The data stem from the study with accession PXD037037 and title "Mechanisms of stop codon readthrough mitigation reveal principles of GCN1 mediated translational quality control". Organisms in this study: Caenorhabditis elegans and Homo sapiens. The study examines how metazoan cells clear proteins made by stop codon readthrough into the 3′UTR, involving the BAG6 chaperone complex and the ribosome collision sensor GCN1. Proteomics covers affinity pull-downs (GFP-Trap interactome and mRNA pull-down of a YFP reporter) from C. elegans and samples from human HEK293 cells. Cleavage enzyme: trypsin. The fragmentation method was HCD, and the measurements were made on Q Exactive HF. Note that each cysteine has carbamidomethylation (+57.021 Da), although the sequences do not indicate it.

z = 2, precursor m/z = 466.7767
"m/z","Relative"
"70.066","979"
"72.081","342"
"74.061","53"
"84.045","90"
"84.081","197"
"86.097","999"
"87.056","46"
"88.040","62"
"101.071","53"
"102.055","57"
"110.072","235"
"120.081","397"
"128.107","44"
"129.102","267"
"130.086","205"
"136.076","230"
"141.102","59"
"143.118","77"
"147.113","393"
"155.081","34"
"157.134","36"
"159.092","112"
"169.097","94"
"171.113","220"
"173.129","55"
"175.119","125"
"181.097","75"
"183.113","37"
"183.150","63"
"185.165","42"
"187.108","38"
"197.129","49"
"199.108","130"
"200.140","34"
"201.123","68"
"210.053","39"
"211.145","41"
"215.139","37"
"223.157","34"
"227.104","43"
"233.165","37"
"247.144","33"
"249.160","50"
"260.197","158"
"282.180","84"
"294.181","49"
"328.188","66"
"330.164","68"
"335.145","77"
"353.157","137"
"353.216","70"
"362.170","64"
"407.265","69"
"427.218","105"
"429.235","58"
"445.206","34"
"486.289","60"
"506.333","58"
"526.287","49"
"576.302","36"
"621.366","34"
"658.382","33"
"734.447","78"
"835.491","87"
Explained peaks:
147.113 y1 +K
260.197 y2 +I
407.265 y3 +F
506.333 y4 +V
621.366 y5 +D
734.447 y6 +L
835.491 y7 +T
199.108 b2 +PT
427.218 b4 +LD
526.287 b5 +V
129.102 y1-H2O
130.086 y1-NH3
181.097 b2-H2O
294.181 b3-H2O
171.113 a2
197.129 internal-TL-H2O
215.139 internal-TL
247.144 internal-VF
328.188 internal-LDV
330.164 internal-TLD
362.170 internal-DVF
429.235 internal-TLDV
70.066 imm. P
72.081 imm. V
74.061 imm. T
84.081 imm. K-NH3
86.097 imm. L/I
88.040 imm. D
120.081 imm. F
Best match: PTLDVFIK [0.99]
Modifications: none; Molecular formula: C45H73N9O12; Precursor mass error: +1.0 ppm; Matched intensity: 69%; Bond coverage: 7 of 7; Source protein: 39S ribosomal protein L1, mitochondrial (mrpl-1, Q7KPW7); Location: 97-104; Species: Caenorhabditis elegans; Neutral mass: 931.539 Da; Stretches of unproven order: none